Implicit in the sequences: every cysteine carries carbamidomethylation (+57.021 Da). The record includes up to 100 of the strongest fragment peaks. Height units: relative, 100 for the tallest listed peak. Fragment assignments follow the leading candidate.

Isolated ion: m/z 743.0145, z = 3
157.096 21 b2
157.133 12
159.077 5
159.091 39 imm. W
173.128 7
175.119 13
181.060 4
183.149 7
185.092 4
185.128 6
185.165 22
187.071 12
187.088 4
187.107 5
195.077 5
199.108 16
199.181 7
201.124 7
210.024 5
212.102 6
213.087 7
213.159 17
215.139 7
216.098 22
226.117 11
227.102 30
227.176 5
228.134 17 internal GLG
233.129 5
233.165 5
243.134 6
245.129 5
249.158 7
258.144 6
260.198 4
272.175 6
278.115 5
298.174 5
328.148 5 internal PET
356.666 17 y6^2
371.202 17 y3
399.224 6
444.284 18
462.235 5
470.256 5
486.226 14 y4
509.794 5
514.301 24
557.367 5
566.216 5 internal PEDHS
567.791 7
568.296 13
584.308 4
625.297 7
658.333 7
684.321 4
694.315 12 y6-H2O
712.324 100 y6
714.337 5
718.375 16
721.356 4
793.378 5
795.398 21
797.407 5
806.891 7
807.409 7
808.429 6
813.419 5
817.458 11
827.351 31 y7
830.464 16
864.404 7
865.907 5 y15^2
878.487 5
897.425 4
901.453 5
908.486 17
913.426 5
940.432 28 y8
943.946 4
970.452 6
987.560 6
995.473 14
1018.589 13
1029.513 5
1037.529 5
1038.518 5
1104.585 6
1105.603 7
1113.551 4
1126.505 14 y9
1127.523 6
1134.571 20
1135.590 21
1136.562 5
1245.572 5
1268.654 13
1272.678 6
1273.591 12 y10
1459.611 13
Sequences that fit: {"GVNPETGLGEFWLDPEDHSK": "high"}
Molecular formula: C99H143N25O34; Matched intensity: 31%; Cleavages seen: 9 of 19; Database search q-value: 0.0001; Neutral mass: 2226.022 Da

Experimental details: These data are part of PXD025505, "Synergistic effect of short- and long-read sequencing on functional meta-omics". Conditions of this sample: organism: human gut metagenome; material: feces; clinical group: healthy; extract: protein fraction from sequential DNA/RNA/protein extraction, in-gel tryptic digest. Proteins were digested with trypsin. What were the spectra measured on? Q Exactive HF.